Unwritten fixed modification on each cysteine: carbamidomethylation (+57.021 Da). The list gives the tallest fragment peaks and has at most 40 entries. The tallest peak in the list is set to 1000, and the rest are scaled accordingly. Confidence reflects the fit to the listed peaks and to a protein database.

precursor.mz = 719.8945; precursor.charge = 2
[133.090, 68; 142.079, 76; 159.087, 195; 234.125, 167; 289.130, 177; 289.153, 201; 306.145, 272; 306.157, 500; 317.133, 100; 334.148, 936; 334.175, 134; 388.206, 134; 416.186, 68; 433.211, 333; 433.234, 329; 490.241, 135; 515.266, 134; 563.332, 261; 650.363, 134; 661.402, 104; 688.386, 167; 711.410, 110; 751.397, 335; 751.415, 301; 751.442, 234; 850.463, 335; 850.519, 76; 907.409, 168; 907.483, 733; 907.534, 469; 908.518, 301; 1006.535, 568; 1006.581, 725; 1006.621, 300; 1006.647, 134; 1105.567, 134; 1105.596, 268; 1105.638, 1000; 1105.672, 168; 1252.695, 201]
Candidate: WFVVGVTSFGLAR (99%)
Modifications: none
Calculated monoisotopic mass: 1437.7769 Da
Error: -1.7 ppm
Explained intensity: 53%
Neutral mass: 1437.774 Da
Order taken from the database: F9-R13
Marked peaks:
[133.090, 68 <n/a>; 142.079, 76 <n/a>; 159.087, 195 <a1>; 234.125, 167 <n/a>; 289.130, 177 <n/a>; 289.153, 201 <n/a>; 306.145, 272 <n/a>; 306.157, 500 <a2>; 317.133, 100 <n/a>; 334.148, 936 <b2>; 334.175, 134 <n/a>; 388.206, 134 <n/a>; 416.186, 68 <n/a>; 433.211, 333 <n/a>; 433.234, 329 <b3>; 490.241, 135 <n/a>; 515.266, 134 <n/a>; 563.332, 261 <y5>; 650.363, 134 <y6>; 661.402, 104 <n/a>; 688.386, 167 <b6>; 711.410, 110 <precursor-NH3 2+>; 751.397, 335 <n/a>; 751.415, 301 <y7>; 751.442, 234 <n/a>; 850.463, 335 <y8>; 850.519, 76 <n/a>; 907.409, 168 <n/a>; 907.483, 733 <y9>; 907.534, 469 <n/a>; 908.518, 301 <n/a>; 1006.535, 568 <n/a>; 1006.581, 725 <y10>; 1006.621, 300 <n/a>; 1006.647, 134 <n/a>; 1105.567, 134 <n/a>; 1105.596, 268 <n/a>; 1105.638, 1000 <y11>; 1105.672, 168 <n/a>; 1252.695, 201 <y12>]

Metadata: The analysed material came from Opisthorchis viverrini. Sample conditions: material: 120k extracellular vesicles from adult worm excretory/secretory products; medium: RPMI 1640 with 1% glucose; extract: intravesicular cargo proteins (sonication release); fraction: gel slice 5. The protease here was trypsin. Run on TripleTOF 6600.